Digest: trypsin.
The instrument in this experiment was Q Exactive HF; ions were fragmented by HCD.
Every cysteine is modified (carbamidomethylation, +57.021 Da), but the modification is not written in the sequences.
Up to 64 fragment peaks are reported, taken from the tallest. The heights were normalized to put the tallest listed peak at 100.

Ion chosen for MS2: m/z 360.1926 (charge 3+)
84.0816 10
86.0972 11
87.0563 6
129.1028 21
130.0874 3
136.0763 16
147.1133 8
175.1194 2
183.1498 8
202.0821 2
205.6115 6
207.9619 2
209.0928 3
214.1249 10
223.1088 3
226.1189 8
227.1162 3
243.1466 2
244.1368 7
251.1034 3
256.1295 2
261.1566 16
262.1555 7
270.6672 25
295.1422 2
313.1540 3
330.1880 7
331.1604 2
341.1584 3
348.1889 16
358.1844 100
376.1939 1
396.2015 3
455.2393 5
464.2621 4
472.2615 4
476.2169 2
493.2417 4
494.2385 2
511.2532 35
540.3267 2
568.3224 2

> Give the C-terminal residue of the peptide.
K, that is, lysine.

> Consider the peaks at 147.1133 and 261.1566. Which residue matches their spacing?
A residue mass of 114.0429, that of asparagine (N), matches the observed gap of 114.0433.

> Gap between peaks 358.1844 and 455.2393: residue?
With a residue mass of 97.0528, proline (P) matches the gap of 97.0549.

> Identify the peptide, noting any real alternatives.
SRNPIYSNK (0.99)

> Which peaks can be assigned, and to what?
- imm(K-NH3), 84.0816
- imm(L/I), 86.0972
- imm(N), 87.0563
- y1-H2O+, 129.1028
- y1-NH3+, 130.0874
- imm(Y), 136.0763
- y1+, 147.1133
- internal-SN, 202.0821
- internal-YS-CO, 223.1088
- b2-NH3+, 227.1162
- y2-H2O+, 243.1466
- internal-YS, 251.1034
- y4++, 256.1295
- y2+, 261.1566
- a3+, 330.1880
- y3-NH3+, 331.1604
- b3-NH3+, 341.1584
- y3+, 348.1889
- b3+, 358.1844
- b4+, 455.2393
- y4-H2O+, 493.2417
- y4+, 511.2532
- a5+, 540.3267
- b5+, 568.3224

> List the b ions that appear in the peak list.
b3, b4 and b5.

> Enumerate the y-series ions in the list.
y1, y2, y3 and y4.

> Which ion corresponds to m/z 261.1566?
m/z 261.1566 is due to y2+, that is, the last 2 residues (NK), charge 1+.